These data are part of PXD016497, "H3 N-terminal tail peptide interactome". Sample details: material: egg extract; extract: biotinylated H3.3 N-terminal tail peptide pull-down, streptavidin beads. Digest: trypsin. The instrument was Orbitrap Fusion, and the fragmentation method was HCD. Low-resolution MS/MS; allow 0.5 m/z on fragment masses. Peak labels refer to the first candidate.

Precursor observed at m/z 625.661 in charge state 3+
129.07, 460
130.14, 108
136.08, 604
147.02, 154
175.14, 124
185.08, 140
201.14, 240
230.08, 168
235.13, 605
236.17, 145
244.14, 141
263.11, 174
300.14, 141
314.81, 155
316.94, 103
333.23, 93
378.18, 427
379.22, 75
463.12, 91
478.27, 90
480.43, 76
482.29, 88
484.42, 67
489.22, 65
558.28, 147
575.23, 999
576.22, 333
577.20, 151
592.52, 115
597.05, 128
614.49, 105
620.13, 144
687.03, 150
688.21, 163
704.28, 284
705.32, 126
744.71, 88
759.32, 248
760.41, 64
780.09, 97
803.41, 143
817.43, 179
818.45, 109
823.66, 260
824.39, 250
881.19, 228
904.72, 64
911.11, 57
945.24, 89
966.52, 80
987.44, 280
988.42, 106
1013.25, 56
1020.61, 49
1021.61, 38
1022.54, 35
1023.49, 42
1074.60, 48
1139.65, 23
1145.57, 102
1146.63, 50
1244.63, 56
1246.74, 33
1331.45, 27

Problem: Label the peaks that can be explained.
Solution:
| m/z | ion |
|---|---|
| 147.02 | y1 +K |
| 333.23 | y3 +SV |
| 575.23 | y5 +EL |
| 704.28 | y6 +E |
| 817.43 | y7 +L |
| 1074.60 | y9 +EK |
| 1145.57 | y10 +A |
| 1244.63 | y11 +V |
| 687.03 | y12²⁺ +K |
| 744.71 | y13²⁺ +D |
| 780.09 | y14²⁺ +A |
| 823.66 | y15²⁺ +S |
| 881.19 | y16²⁺ +D |
| 230.08 | b2 +ND |
| 316.94 | b3 +S |
| 129.07 | y1-H2O |
| 558.28 | y5-NH3 |
| 576.22 | y5 iso1 |
| 705.32 | y6 iso1 |
| 818.45 | y7 iso1 |
| 1146.63 | y10 iso1 |

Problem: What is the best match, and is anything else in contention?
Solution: NDSADKVAEKLEELSVK
Confidence: 0.99

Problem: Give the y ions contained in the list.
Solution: y1, y3, y5, y6, y7, y9, y10, y11, y12, y13, y14, y15 and y16.